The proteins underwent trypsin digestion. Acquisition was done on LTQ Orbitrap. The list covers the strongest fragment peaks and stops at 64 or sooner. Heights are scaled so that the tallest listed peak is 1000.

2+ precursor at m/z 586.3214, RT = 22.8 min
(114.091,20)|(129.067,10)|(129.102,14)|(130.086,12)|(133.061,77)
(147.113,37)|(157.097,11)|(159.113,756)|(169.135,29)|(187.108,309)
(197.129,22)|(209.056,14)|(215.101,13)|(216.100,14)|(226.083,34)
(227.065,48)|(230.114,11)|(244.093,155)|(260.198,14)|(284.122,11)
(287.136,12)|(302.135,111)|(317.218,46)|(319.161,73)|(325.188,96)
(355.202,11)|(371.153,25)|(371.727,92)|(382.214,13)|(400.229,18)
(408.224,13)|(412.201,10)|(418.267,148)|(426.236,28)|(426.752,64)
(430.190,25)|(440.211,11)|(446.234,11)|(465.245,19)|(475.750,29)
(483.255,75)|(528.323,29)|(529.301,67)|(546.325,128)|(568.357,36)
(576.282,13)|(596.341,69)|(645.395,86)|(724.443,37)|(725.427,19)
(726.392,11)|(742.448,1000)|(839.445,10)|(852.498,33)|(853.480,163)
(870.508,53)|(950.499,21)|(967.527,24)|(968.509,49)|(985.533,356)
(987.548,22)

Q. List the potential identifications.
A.
* SVDQPVQTGIK 99%

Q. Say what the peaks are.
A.
742.448: y_7
159.113: a_2
985.533: y_9
187.108: b_2
853.480: y_8-17
244.093: internal-DQ
418.267: y_4
546.325: y_5
302.135: b_3
325.188: internal-QPV
371.727: y_7(2+)
645.395: y_6
483.255: internal-PVQTG
596.341: internal-PVQTGI
529.301: y_5-17
426.752: y_8-18(2+)
870.508: y_8
968.509: y_9-17
317.218: y_3
724.443: y_7-18
147.113: y_1
852.498: y_8-18
169.135: internal-PV-28
426.236: internal-PVQT
430.190: b_4
967.527: y_9-18
197.129: internal-PV
725.427: y_7-17
216.100: internal-DQ-28
260.198: y_2
129.102: y_1-18
215.101: internal-VD
130.086: y_1-17
287.136: internal-QTG
230.114: internal-QT
284.122: b_3-18

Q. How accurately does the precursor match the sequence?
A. The error is +3.2 ppm, given a calculated m/z of 586.3195.

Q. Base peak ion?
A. The peak at m/z 742.448 is assigned to y_7, which represents the last 7 residues (PVQTGIK), charge 1+.

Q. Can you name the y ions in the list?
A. y1, y2, y3, y4, y5, y6, y7, y8 and y9.